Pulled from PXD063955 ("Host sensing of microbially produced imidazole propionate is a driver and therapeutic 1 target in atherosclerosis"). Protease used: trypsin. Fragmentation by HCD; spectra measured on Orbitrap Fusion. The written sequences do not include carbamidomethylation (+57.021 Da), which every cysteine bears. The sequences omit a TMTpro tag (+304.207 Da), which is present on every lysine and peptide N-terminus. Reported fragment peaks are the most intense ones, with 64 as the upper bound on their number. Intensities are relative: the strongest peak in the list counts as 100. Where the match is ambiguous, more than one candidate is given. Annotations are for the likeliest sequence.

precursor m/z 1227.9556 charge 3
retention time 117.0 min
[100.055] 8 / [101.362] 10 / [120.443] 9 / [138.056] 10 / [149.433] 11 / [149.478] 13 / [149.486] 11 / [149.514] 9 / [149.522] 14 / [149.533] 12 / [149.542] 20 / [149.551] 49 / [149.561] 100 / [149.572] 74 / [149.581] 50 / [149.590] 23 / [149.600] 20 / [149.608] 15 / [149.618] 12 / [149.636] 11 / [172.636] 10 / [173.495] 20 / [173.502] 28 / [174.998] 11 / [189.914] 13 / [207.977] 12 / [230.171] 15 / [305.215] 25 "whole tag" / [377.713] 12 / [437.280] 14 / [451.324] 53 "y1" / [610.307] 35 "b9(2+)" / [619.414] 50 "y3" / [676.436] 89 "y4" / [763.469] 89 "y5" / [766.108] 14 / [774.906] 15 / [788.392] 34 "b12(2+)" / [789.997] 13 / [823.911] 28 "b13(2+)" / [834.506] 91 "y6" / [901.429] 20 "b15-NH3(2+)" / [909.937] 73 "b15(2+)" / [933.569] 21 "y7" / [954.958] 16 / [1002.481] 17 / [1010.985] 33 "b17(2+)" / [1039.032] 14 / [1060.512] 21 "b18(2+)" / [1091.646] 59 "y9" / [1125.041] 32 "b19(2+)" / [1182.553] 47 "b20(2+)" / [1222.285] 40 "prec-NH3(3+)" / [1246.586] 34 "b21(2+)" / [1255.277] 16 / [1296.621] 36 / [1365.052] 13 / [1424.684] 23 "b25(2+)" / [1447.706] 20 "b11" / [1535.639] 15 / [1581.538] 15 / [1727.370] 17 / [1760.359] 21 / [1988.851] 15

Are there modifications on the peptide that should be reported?
Nope.

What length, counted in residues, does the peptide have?
Residues: 31.

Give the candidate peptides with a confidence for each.
GTGGNQREDEVQAGDTTVEDQVGTVASGPAK
Reliability: very high

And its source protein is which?
Leucine-rich repeat flightless-interacting protein 1 (Lrrfip1, Q3UZ39), residues 402 to 432.